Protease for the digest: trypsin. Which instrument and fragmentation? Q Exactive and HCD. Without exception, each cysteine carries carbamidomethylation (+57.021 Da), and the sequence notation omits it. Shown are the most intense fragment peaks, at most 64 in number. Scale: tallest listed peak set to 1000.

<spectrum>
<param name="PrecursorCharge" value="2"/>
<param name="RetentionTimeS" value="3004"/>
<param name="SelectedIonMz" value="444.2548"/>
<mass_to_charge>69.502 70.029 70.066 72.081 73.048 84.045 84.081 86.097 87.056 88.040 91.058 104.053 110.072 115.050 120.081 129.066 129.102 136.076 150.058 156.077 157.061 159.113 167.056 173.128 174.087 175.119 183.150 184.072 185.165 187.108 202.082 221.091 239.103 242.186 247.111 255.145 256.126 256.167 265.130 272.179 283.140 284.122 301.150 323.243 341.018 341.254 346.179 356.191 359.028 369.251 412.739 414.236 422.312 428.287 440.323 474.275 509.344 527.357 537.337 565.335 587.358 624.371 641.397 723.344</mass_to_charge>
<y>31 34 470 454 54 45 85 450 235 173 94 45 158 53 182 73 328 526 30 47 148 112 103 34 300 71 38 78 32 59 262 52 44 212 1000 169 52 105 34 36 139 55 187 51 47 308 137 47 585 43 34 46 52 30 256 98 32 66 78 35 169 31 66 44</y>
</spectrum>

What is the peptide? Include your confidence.
NSVIKVPM
Confidence: firm, 99%

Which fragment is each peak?
150.058 is y1 | 247.111 is y2 | 346.179 is y3 | 474.275 is y4 | 587.358 is y5 | 202.082 is b2 | 301.150 is b3 | 414.236 is b4 | 641.397 is b6 | 184.072 is b2-H2O | 283.140 is b3-H2O | 284.122 is b3-NH3 | 624.371 is b6-NH3 | 87.056 is a1 | 174.087 is a2 | 159.113 is internal SV-CO | 187.108 is internal SV | 242.186 is internal IK | 341.254 is internal VIK | 428.287 is internal SVIK | 440.323 is internal VIKV | 70.066 is P immonium | 72.081 is V immonium | 84.081 is K-NH3 immonium | 86.097 is L/I immonium | 104.053 is M immonium

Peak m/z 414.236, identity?
m/z: 414.236 | Ion: b4 | Description: the first 4 residues (NSVI), charge 1+